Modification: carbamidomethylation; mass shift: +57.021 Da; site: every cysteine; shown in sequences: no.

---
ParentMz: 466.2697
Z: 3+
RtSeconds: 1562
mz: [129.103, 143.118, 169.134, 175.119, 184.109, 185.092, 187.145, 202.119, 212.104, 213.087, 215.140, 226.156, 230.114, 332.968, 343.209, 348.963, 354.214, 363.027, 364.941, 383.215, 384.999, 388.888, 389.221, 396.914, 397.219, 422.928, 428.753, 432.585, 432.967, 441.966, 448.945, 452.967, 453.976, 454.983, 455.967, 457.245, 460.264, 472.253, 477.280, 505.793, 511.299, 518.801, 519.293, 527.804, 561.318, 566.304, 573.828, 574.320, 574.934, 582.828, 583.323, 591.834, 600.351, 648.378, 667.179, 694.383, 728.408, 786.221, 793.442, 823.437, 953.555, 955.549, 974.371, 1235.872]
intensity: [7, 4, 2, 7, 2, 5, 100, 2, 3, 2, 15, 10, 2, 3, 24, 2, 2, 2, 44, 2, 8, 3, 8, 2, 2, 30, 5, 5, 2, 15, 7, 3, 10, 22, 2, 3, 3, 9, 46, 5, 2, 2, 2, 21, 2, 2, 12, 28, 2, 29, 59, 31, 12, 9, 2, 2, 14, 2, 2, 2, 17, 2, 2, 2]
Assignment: TLQTPKQKEPAR, probability 99%
Modified residues: none | Formula: C60H105N19O19 | Calculated mass: 1395.7834 Da | Precursor error: +2.8 ppm | Bonds covered: 9 of 11 | Protein match: Uncharacterized protein C19orf44 (C19orf44, Q9H6X5) | Taxon: Homo sapiens | Observed mass: 1395.787 Da
Fragment annotation:
y1	175.12
y3	343.21
y4	472.25
y5	600.35
y6	728.41
y7^2+	428.75
y8	953.56
y8^2+	477.28
y10^2+	591.83
y11^2+	648.38
y11^3+	432.59
b2	215.14
b9^2+	527.80
y5-NH3	583.32
y10-H2O^2+	582.83
a2	187.15
prec-H2O^3+	460.26
internal QT-CO	202.12
internal QT-H2O	212.10
internal PK	226.16
internal QT	230.11
internal PKQ	354.21

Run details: This sample is of Homo sapiens origin. Protease for the digest: trypsin. For these spectra the fragmentation method was HCD.